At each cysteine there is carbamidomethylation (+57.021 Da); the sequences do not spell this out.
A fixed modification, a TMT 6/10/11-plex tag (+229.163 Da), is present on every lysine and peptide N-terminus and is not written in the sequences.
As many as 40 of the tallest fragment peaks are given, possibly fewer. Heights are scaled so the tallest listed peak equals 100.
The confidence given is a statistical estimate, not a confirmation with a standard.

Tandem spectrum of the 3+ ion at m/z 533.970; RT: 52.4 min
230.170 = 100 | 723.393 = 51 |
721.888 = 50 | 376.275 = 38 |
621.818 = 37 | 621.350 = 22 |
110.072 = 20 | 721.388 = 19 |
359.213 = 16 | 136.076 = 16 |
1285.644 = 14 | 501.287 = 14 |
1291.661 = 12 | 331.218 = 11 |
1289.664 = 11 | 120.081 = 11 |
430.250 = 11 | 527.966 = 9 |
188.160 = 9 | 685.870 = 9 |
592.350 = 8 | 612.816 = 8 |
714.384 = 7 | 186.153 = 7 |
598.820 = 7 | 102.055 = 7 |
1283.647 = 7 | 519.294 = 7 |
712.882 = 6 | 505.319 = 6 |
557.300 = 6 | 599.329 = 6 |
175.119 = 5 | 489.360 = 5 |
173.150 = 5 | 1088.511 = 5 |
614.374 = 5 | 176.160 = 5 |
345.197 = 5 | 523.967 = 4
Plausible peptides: no reliable match

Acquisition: The sample was sourced from Homo sapiens. Conditions of this sample: run type: fraction series; material: corneal stroma tissue (surgical lenticule); clinical group: myopia; tmt channels: low myopia (3 pools) and high myopia (3 pools); fraction: fraction 5. The proteins were cleaved with trypsin. The mass spectrometer used was Q Exactive, with HCD as the fragmentation method.